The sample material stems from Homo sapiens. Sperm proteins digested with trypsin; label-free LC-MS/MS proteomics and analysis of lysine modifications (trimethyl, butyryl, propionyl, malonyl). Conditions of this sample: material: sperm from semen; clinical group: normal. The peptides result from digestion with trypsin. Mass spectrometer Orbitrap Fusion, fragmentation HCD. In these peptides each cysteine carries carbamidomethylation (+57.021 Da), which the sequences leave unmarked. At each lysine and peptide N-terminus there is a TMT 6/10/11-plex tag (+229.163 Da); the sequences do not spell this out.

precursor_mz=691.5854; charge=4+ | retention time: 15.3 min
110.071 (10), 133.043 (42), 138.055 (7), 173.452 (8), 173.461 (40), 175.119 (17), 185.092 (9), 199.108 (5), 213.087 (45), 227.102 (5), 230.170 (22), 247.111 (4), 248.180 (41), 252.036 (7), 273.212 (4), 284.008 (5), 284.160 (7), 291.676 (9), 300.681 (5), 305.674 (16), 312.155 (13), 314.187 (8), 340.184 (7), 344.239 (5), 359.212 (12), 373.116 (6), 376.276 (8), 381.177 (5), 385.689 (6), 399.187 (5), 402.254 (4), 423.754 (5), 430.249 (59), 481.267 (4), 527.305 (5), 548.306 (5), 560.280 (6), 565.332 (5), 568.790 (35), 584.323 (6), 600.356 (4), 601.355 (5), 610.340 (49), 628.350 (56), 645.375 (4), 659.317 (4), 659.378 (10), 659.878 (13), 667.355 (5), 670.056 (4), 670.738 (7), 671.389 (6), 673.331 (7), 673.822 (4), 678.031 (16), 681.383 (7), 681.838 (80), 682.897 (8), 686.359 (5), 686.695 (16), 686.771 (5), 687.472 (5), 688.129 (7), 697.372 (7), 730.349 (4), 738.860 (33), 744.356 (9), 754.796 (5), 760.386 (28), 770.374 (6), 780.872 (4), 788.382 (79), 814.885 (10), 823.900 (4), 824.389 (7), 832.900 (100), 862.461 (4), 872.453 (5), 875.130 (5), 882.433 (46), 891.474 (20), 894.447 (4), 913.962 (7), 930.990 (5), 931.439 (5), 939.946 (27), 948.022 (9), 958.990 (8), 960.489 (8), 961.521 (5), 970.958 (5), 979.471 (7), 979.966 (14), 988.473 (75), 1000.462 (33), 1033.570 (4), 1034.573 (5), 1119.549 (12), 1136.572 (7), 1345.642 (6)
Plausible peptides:
- EAPTCPDVSTNPEPCSLNPHRR [0.99]
Chemical formula: C111[13C]4H184N35[15N]O39S2
Mass error: +2.1 ppm
From protein: Mucin-2 (MUC2, Q02817)
Location: 1023-1044
Taxon: Homo sapiens
Precursor neutral mass: 2762.312 Da
Residues whose order the peaks leave open: S9-T10, P12-E13, P14-N18, P19-R21
What each peak is: y1 (175.119) | y4 (565.332) | y9 (1136.572) | y9²⁺ (568.790) | y11²⁺ (681.838) | y12²⁺ (738.860) | y14²⁺ (832.900) | y15²⁺ (882.433) | y16²⁺ (939.946) | y17²⁺ (988.473) | y17³⁺ (659.317) | b1 (359.212) | b2 (430.249) | b3 (527.305) | b4 (628.350) | b5 (788.382) | b7 (1000.462) | y4-NH3 (548.306) | y7-NH3 (862.461) | y9-NH3 (1119.549) | y9-NH3²⁺ (560.280) | y11-NH3 (1345.642) | y11-NH3²⁺ (673.331) | y12-NH3²⁺ (730.349) | y13-NH3²⁺ (780.872) | y14-H2O²⁺ (823.900) | y14-NH3²⁺ (824.389) | y16-NH3²⁺ (931.439) | y17-H2O²⁺ (979.471) | y17-NH3²⁺ (979.966) | b4-H2O (610.340) | b5-H2O (770.374) | a2 (402.254) | a4 (600.356) | a5 (760.386) | int(PD-CO) (185.092) | int(PT) (199.108) | int(PD) (213.087) | int(PE) (227.102) | int(PDV) (312.155) | int(CPD) (373.116) | int(PDVS) (399.187) | imm(H) (110.071) | imm(C(cam)) (133.043) | whole tag (230.170)